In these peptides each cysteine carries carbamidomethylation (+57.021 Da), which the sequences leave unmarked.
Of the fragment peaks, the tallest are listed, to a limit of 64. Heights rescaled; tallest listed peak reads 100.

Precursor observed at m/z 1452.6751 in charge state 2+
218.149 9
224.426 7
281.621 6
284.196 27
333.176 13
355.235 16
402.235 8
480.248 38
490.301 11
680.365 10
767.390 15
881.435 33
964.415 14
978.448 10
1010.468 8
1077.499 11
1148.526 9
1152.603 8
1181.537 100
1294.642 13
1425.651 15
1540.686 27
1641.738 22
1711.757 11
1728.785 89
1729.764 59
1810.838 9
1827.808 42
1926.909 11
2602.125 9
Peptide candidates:
- GILAYTEDDVVSTDMIGNENSSIFDAK, 99%
Modified residues: none; Formula: C124H194N30O48S; Mass error: -0.9 ppm; Explained intensity: 80%; Bonds covered: 17 of 26; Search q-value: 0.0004; Protein match: Glyceraldehyde-3-phosphate dehydrogenase (BJF96_g223, A0A2J8EG89); Residues whose order the peaks leave open: G1-L3, Y5-D9, G17-N18, S22-I23, A26-K27
Assigned peaks:
mz,ion
218.15,y2
284.20,b3
333.18,y3
355.24,b4
480.25,y4
680.37,y6
767.39,y7
881.44,y8
978.45,b9
1010.47,y9
1077.50,b10
1181.54,y11
1294.64,y12
1425.65,y13
1540.69,y14
1641.74,y15
1711.76,y16-NH3
1728.79,y16
1810.84,y17-NH3
1827.81,y17
1926.91,y18

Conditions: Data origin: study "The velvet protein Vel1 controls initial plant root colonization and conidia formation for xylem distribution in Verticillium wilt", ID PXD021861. The biological material was derived from Verticillium dahliae JR2. Recorded for this sample: strain: JR2; material: mycelium; medium: potato dextrose medium; time: 72 h growth; extract: GFP-Trap affinity pull-down. Protein cleavage by trypsin. MS used: Q Exactive HF. Peaks come from MaxQuant's processed lists, in which most multiply charged fragments are given as 1+.